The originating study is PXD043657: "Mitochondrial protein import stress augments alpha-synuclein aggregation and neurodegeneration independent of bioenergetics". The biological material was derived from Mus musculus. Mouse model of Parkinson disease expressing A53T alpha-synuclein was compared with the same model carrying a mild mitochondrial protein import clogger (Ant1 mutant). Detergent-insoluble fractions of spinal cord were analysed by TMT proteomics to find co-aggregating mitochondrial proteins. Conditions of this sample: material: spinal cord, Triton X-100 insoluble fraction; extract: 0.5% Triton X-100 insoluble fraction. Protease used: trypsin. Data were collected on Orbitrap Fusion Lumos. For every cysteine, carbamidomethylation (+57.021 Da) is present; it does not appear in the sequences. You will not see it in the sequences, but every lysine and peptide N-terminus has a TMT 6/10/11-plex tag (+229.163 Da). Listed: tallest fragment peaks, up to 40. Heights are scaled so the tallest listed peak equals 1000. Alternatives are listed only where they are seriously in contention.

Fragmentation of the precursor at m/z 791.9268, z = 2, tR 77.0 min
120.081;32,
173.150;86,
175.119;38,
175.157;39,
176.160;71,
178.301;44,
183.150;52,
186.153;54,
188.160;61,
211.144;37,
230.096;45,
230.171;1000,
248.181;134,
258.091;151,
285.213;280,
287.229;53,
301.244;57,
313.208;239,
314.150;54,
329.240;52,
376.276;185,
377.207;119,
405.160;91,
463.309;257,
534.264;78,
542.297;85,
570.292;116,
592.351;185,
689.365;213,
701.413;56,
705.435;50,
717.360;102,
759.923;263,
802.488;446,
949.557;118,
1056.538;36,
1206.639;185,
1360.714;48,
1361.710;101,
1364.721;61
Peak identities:
| m/z | ion |
|---|---|
| 376.28 | y1 +K |
| 463.31 | y2 +S |
| 592.35 | y3 +E |
| 705.44 | y4 +I |
| 802.49 | y5 +P |
| 949.56 | y6 +F |
| 1206.64 | y8 +PC |
| 377.21 | b1 +M(+15.99) |
| 570.29 | b3-CH4SO |
| 717.36 | b4-CH4SO |
| 1056.54 | b7-CH4SO |
| 759.92 | precursor-CH4SO++ |
| 405.16 | internal PCF |
| 120.08 | imm(F) |
| 230.17 | whole tag |
Candidate peptides:
1) M(+15.99)PCFPIESK	99%
PTMs: oxidation on M1; Molecular formula: C65[13C]8H117N13[15N]2O19S2; Precursor mass error: +5.7 ppm; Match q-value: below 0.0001; Source protein: Microtubule-associated protein 2 (Map2, P20357); Taxon: Mus musculus; Order not shown by the fragments: P2-C3